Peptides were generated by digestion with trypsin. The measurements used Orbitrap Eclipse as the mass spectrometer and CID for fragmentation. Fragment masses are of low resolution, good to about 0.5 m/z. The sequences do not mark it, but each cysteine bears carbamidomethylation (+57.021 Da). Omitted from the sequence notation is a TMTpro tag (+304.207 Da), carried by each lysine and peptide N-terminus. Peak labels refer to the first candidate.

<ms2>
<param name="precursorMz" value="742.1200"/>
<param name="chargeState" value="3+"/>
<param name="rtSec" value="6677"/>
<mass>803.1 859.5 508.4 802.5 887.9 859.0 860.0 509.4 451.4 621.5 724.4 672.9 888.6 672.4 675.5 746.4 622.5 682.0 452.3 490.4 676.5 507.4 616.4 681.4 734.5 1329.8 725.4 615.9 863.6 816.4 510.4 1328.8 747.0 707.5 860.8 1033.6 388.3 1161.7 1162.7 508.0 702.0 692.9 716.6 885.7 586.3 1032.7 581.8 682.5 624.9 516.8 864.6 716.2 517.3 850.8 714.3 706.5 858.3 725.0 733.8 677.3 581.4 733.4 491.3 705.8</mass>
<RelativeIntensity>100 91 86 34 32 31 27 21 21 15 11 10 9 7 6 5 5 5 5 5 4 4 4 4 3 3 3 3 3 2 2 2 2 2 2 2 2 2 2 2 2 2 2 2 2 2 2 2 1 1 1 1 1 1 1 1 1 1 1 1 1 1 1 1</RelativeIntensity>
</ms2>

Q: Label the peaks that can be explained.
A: 451.4 is y1 | 452.3 is y1+i | 490.4 is y2-18 | 491.3 is y2-18+i | 508.4 is y2 | 509.4 is y2+i | 615.9 is b9-18(2+) | 621.5 is y3 | 622.5 is y3+i | 672.4 is b10-18(2+) | 675.5 is b4 | 681.4 is b10(2+) | 734.5 is y4 | 802.5 is b12(2+) | 859.5 is b13(2+) | 860.8 is y13(2+) | 863.6 is y5 | 864.6 is y5+i | 887.9 is b14(2+) | 1032.7 is b7 | 1161.7 is b8

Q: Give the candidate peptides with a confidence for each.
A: TVGLPLFESLEILGK, probability 99%